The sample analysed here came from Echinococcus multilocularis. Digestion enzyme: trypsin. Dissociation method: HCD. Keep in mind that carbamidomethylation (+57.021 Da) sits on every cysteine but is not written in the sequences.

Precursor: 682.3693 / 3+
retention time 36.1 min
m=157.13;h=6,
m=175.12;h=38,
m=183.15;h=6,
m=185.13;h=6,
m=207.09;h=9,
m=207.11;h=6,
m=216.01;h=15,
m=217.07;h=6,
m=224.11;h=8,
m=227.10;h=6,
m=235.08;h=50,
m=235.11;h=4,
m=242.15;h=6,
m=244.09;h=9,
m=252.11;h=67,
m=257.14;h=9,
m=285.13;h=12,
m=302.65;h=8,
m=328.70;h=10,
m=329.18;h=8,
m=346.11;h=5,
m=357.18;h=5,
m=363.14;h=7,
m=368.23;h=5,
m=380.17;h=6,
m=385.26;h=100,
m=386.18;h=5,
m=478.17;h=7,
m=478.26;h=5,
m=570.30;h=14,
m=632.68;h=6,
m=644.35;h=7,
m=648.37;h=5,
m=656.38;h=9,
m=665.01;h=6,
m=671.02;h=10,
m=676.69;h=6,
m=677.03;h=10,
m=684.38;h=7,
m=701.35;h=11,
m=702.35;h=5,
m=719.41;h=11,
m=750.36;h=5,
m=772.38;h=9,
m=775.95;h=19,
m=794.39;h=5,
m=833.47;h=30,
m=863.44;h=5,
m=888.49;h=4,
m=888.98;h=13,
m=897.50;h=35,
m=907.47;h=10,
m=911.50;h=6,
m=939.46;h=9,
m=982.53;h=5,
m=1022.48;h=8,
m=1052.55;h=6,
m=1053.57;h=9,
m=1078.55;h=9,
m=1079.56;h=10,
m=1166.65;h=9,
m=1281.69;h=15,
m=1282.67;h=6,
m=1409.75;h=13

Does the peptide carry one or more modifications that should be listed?
None to report.

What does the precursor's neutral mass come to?
2044.086 Da = 3 × (m/z − 1.00728).

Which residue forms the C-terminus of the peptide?
R (arginine).

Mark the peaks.
175.12 y1 +R, 385.26 y3 +PI, 656.38 y5 +RD, 328.70 y5^2, 648.37 y11^2, 719.41 y13^2 +AA, 775.95 y14^2 +L, 833.47 y15^2 +D, 897.50 y16^2 +Q, 644.35 y17^3 +H, 252.11 b2 +NH, 380.17 b3 +Q, 863.44 b8, 368.23 y3-NH3, 939.46 y8-NH3, 1052.55 y9-NH3, 888.49 y16-H2O^2, 888.98 y16-NH3^2, 235.08 b2-NH3, 363.14 b3-NH3, 478.17 b4-NH3, 224.11 a2, 676.69 precursor-NH3^3, 157.13 internal-LA-CO, 185.13 internal-LA, 386.18 internal-NDR, 677.03 precursor-NH3^3 13C

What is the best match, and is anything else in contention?
NHQDLAALLLANDRDPIR (99%)
Probably co-isolated: AGDLVLAMNPSFK, 2+, precursor 681.86. Ions: 244.09 b3, 357.18 b4, 478.26 y4, 794.39 y7, 907.47 y8